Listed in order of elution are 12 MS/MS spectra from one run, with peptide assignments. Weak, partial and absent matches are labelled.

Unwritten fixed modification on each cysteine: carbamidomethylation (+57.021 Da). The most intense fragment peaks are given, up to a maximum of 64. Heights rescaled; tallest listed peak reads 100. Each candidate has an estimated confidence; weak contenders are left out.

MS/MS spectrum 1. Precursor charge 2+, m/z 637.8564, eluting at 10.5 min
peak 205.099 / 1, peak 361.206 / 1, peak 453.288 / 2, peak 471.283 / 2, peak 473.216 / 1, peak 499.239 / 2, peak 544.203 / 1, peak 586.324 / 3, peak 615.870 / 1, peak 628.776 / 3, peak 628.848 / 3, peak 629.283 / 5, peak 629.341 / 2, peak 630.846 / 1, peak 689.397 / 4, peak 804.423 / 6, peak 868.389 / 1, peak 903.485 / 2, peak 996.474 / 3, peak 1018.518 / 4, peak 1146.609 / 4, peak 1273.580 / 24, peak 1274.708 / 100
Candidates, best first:
1. KKDVN[Deamidated]GAISSVR (confidence 90%)
Fragment matches: y7 = 689.40 | y8 = 804.42 | y9 = 903.49 | y10 = 1018.52 | y11 = 1146.61 | b5 = 586.32 | b4-H2O = 453.29 | precursor-H2O²⁺ = 628.85 | precursor-NH3²⁺ = 629.34 | precursor = 1274.71

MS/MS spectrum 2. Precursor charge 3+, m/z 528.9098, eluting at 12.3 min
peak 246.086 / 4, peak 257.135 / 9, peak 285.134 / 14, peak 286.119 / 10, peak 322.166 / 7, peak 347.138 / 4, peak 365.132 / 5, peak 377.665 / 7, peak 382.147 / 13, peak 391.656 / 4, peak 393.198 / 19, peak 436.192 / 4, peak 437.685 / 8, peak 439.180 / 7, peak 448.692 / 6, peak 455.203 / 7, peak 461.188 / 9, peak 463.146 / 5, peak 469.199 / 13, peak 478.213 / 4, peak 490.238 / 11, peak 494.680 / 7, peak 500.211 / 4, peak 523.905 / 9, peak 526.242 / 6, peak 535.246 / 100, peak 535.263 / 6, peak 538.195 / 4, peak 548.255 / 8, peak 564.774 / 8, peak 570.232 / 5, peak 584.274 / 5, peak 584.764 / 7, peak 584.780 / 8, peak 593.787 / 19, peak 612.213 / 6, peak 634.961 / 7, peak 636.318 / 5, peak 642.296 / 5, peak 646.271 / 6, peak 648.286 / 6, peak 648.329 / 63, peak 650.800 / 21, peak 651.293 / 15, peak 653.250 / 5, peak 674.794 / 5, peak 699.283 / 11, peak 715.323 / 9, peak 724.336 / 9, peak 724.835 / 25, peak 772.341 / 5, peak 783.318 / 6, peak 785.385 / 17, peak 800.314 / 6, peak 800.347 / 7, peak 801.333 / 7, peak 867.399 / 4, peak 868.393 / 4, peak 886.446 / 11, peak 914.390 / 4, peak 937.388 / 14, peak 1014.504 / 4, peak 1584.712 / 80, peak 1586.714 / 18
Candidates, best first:
1. HFN[Deamidated]GNQTHIGTSDR (confidence 98%)
Fragment matches: y5 = 535.25 | y6 = 648.33 | y7 = 785.39 | y7²⁺ = 393.20 | y8 = 886.45 | y9 = 1014.50 | y10²⁺ = 564.77 | y12²⁺ = 650.80 | y13²⁺ = 724.34 | b2 = 285.13 | b5²⁺ = 286.12 | b6 = 699.28 | b7 = 800.35 | b8 = 937.39 | b8²⁺ = 469.20 | b12²⁺ = 648.29 | y11-H2O²⁺ = 584.27 | y11-NH3²⁺ = 584.76 | y12-NH3²⁺ = 642.30 | y13-H2O²⁺ = 715.32 | b3-H2O = 382.15 | b4-H2O = 439.18 | b7-NH3 = 783.32 | a2 = 257.14 | a7 = 772.34 | precursor = 1584.71

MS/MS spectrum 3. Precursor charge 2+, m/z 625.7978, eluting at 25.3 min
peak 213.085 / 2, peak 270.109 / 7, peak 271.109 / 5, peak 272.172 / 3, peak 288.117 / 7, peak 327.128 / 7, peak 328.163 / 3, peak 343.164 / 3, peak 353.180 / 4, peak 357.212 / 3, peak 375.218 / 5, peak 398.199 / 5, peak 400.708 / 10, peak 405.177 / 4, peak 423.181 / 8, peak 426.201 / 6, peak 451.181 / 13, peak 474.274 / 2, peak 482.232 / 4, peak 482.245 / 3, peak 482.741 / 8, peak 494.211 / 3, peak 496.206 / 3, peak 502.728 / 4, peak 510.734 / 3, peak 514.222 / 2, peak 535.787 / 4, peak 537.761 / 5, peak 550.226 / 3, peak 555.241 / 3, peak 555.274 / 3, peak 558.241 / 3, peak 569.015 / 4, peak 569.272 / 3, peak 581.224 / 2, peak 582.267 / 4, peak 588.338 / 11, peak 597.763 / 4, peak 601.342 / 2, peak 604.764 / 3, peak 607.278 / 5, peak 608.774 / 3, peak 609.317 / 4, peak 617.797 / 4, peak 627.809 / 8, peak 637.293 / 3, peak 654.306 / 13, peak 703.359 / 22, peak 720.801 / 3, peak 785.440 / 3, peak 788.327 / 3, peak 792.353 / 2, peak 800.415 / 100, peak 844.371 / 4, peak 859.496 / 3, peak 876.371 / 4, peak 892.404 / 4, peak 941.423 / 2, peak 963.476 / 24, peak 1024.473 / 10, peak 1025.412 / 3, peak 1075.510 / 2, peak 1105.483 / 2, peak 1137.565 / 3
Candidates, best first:
1. ASEYPDNVEVK (confidence 99%)
Fragment matches: y3 = 375.22 | y5 = 588.34 | y6 = 703.36 | y7 = 800.42 | y7²⁺ = 400.71 | y8 = 963.48 | y8²⁺ = 482.25 | b3 = 288.12 | b4 = 451.18 | b8 = 876.37 | y3-H2O = 357.21 | y9-NH3 = 1075.51 | y9-H2O²⁺ = 537.76 | b3-H2O = 270.11 | int PD = 213.09 | int PDN = 327.13 | int PDNVE = 555.24 | int PDNVEV = 654.31

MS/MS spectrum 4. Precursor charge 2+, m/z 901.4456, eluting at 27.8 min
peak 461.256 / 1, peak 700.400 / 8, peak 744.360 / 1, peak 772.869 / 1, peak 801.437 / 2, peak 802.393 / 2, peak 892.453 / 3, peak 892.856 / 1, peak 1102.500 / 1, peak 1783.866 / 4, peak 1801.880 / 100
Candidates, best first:
1. SIGGSNYGQHTPEVVTR (confidence 90%)
Fragment matches: y6 = 700.40 | y7 = 801.44 | y13²⁺ = 744.36 | y14²⁺ = 772.87 | b11 = 1102.50 | precursor-H2O²⁺ = 892.45 | precursor = 1801.88

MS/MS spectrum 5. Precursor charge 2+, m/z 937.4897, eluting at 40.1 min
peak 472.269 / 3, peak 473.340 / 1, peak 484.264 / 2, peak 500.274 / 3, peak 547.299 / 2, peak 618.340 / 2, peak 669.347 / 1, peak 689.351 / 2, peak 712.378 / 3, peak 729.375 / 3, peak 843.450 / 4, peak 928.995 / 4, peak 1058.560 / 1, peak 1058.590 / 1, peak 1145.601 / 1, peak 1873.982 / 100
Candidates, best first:
1. GVELTQTSSKPGAAMQIR (confidence 90%)
Fragment matches: y4 = 547.30 | y5 = 618.34 | y8 = 843.45 | y10 = 1058.59 | y11 = 1145.60 | b5 = 500.27 | b7 = 729.38 | precursor-NH3²⁺ = 929.00 | precursor = 1873.98

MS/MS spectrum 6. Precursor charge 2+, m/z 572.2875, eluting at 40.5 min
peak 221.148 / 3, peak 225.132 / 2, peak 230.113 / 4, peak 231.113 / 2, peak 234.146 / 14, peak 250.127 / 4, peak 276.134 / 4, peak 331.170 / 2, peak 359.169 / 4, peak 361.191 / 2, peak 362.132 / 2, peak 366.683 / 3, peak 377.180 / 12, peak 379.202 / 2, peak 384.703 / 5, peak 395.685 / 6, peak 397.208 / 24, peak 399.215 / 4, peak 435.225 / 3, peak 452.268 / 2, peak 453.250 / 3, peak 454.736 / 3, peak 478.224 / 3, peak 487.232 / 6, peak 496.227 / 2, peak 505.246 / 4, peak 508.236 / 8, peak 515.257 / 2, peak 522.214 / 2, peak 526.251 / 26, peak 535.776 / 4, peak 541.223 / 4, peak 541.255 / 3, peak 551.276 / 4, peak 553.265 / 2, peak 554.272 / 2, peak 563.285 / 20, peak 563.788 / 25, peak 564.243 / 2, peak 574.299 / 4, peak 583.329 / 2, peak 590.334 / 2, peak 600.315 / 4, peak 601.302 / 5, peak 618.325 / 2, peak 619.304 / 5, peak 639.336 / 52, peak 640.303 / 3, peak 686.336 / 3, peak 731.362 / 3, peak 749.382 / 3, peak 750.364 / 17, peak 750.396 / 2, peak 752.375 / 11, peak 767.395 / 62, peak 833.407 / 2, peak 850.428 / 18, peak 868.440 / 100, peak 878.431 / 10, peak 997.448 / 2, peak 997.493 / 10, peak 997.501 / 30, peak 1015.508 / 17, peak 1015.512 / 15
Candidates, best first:
1. GAFTQLEYSK (confidence 99%)
Fragment matches: y2 = 234.15 | y3 = 397.21 | y4 = 526.25 | y5 = 639.34 | y6 = 767.40 | y7 = 868.44 | y8 = 1015.51 | b3 = 276.13 | b4 = 377.18 | b5 = 505.25 | b6 = 618.33 | b9 = 997.45 | y3-H2O = 379.20 | y4-H2O = 508.24 | y6-H2O = 749.38 | y6-NH3 = 750.36 | y7-H2O = 850.43 | y8-H2O = 997.50 | b4-H2O = 359.17 | b5-H2O = 487.23 | b6-H2O = 600.32 | b6-NH3 = 601.30 | a6 = 590.33 | precursor-H2O²⁺ = 563.29 | int TQ = 230.11 | precursor-H2O²⁺ M+1 = 563.79

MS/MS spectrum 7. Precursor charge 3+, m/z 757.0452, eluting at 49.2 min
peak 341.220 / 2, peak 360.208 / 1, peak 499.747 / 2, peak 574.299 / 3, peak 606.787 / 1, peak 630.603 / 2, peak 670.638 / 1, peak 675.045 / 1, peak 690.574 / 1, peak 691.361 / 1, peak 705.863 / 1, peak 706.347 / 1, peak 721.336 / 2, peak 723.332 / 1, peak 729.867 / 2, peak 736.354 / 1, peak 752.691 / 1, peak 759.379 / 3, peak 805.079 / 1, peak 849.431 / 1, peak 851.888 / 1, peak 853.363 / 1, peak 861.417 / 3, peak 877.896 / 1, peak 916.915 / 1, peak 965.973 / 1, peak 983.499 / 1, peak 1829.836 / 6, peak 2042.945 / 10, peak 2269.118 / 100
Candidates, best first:
1. LLNVKDN[Deamidated]TTGVDHTWNGVER (confidence 85%)
2. anything else (confidence 15%)
Fragment matches: y5 = 574.30 | y7 = 861.42 | y8²⁺ = 499.75 | y10²⁺ = 606.79 | y13²⁺ = 736.35 | y16 = 1829.84 | y18 = 2042.95 | b3 = 341.22 | b18²⁺ = 983.50

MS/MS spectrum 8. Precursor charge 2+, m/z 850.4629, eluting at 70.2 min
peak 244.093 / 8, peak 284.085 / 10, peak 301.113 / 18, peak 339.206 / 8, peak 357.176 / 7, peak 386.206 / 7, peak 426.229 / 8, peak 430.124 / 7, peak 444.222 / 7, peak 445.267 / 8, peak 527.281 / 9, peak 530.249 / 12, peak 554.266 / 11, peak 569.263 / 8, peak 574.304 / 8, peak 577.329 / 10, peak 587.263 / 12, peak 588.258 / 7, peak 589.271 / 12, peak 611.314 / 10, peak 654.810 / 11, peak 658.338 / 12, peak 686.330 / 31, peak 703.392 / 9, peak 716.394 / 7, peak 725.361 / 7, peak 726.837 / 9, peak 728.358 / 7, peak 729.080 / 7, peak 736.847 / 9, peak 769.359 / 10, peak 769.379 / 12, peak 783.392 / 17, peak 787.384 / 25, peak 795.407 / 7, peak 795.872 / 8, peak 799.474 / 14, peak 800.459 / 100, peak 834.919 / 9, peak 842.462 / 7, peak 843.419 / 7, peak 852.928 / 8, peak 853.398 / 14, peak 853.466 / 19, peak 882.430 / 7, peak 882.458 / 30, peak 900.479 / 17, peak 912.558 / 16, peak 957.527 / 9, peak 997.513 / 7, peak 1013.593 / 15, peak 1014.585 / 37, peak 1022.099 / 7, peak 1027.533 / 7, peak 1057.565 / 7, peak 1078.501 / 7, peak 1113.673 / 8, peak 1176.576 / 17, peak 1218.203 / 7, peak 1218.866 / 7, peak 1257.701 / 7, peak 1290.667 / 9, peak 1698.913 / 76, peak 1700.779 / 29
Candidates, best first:
1. VLDDSGVTIPGAN[Deamidated]VTLK (confidence 70%)
2. anything else (confidence 30%)
Fragment matches: y7 = 703.39 | y8 = 800.46 | y10 = 1014.59 | y11 = 1113.67 | y13 = 1257.70 | b5 = 530.25 | b6 = 587.26 | b7 = 686.33 | b8 = 787.38 | b9 = 900.48 | b10 = 997.51 | y12-NH3²⁺ = 577.33 | b6-H2O = 569.26 | b8-H2O = 769.38 | b9-H2O = 882.46 | a7 = 658.34 | int GAN[Deamidated] = 244.09

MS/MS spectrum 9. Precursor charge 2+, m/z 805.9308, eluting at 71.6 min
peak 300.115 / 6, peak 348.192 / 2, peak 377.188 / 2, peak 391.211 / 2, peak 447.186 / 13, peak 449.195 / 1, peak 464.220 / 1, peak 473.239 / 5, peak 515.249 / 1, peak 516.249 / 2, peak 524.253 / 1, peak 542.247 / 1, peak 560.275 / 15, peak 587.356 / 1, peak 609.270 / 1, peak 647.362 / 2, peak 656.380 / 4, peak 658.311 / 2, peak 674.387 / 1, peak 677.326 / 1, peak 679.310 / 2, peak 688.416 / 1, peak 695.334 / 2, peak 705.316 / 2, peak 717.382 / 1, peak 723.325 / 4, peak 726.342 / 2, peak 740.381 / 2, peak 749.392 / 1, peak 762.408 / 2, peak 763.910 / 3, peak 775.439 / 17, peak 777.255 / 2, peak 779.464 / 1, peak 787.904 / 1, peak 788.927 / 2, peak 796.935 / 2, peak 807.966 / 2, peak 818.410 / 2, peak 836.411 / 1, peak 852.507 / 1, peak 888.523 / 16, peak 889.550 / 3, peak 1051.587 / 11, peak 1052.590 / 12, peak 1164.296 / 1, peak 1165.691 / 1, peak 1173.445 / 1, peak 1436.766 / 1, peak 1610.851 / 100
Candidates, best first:
1. SPDFLYLSTIGNKR (confidence 99%)
Fragment matches: y5 = 587.36 | y6 = 688.42 | y7 = 775.44 | y8 = 888.52 | y9 = 1051.59 | y11²⁺ = 656.38 | y13²⁺ = 762.41 | b3 = 300.12 | b4 = 447.19 | b5 = 560.28 | b6 = 723.33 | b7 = 836.41 | b13 = 1436.77 | y11-H2O²⁺ = 647.36 | b6-H2O = 705.32 | b7-H2O = 818.41 | a6 = 695.33 | precursor-H2O²⁺ = 796.94 | precursor = 1610.85 | int PDFL = 473.24 | y9 M+1 = 1052.59

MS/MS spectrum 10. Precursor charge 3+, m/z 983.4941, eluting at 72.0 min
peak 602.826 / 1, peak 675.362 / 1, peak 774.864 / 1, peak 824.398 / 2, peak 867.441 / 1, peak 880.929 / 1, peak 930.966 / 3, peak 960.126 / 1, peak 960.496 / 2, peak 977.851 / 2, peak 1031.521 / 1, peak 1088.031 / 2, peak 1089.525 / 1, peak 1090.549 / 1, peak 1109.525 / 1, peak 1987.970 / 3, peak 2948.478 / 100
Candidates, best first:
1. LVKDKFDN[Deamidated]GLADTNDLVEADVEQLSAK (confidence 80%)
2. anything else (confidence 20%)
Fragment matches: y6 = 675.36 | y9 = 960.50 | y10 = 1089.53 | y19 = 1987.97 | y21²⁺ = 1109.53 | b15²⁺ = 824.40 | b16²⁺ = 880.93 | b20²⁺ = 1088.03 | precursor = 2948.48

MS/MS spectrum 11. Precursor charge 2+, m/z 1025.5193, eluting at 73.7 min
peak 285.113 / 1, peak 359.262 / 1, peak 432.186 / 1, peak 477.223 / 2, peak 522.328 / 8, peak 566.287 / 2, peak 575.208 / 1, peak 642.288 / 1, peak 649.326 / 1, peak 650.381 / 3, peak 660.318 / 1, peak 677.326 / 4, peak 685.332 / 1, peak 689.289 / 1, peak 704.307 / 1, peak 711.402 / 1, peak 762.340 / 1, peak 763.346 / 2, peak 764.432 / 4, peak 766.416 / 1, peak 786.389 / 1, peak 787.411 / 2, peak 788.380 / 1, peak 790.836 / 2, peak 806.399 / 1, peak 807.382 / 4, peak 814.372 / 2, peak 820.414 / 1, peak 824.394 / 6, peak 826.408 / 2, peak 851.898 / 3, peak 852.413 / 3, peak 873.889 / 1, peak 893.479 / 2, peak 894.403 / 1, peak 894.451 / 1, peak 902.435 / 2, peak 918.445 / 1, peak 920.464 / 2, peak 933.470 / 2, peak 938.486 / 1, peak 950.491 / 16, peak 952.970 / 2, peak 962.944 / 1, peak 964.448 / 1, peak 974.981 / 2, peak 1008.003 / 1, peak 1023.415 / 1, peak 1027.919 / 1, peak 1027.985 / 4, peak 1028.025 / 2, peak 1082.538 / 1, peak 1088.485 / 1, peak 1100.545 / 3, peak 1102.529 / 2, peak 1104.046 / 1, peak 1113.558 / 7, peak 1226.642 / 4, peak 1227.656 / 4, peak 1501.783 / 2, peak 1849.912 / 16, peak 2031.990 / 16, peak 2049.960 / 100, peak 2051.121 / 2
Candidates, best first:
1. TVFNSQFLYGENQYLVK (confidence 99%)
Fragment matches: y3 = 359.26 | y4 = 522.33 | y5 = 650.38 | y6 = 764.43 | y7 = 893.48 | y8 = 950.49 | y9 = 1113.56 | y10 = 1226.64 | y12 = 1501.78 | y15 = 1849.91 | y16²⁺ = 974.98 | b6 = 677.33 | b7 = 824.39 | b9 = 1100.55 | y8-NH3 = 933.47 | y13-NH3²⁺ = 786.39 | b8-NH3 = 920.46 | b9-H2O = 1082.54 | a6 = 649.33 | y10 M+1 = 1227.66

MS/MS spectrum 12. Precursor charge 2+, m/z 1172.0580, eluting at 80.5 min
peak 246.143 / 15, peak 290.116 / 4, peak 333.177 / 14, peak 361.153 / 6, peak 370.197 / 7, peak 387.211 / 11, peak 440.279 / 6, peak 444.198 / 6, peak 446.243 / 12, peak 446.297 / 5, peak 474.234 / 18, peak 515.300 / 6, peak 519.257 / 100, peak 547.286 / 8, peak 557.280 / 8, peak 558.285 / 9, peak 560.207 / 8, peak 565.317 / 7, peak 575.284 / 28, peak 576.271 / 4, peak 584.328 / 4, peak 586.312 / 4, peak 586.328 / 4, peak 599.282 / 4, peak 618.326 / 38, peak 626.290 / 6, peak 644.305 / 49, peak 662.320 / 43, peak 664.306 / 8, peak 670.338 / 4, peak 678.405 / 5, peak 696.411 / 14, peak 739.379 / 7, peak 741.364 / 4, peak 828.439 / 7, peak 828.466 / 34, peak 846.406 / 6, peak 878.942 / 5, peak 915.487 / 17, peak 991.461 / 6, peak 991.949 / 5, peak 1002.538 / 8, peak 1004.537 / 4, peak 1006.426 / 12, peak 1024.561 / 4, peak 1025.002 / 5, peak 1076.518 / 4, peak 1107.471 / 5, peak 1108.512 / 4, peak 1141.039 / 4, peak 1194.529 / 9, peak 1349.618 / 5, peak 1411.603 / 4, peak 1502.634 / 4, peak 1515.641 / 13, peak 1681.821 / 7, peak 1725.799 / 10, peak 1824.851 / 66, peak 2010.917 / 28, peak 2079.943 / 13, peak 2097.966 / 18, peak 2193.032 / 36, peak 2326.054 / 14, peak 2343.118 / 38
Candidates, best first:
1. GTMALTSPSCTSFSSPIVWSIN (confidence 99%)
Fragment matches: y2 = 246.14 | y3 = 333.18 | y4 = 519.26 | y5 = 618.33 | y7 = 828.47 | y8 = 915.49 | y9 = 1002.54 | y15 = 1681.82 | b3 = 290.12 | b4 = 361.15 | b5 = 474.23 | b6 = 575.28 | b7 = 662.32 | b9 = 846.41 | b10 = 1006.43 | b11 = 1107.47 | b12 = 1194.53 | b15 = 1515.64 | b17 = 1725.80 | b18 = 1824.85 | b19 = 2010.92 | b20 = 2097.97 | b6-H2O = 557.28 | b7-H2O = 644.31 | b8-H2O = 741.36 | b20-H2O = 2079.94 | b21-H2O = 2193.03 | a5 = 446.24 | int PIVWSI = 696.41

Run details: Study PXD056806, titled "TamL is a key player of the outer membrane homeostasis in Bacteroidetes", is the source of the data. Taxonomy: Flavobacterium johnsoniae. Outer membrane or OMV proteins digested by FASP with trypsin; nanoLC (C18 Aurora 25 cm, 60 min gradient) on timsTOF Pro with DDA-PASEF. Sample conditions: medium: CYE medium. Proteolysis: trypsin. Acquisition instrument: timsTOF Pro.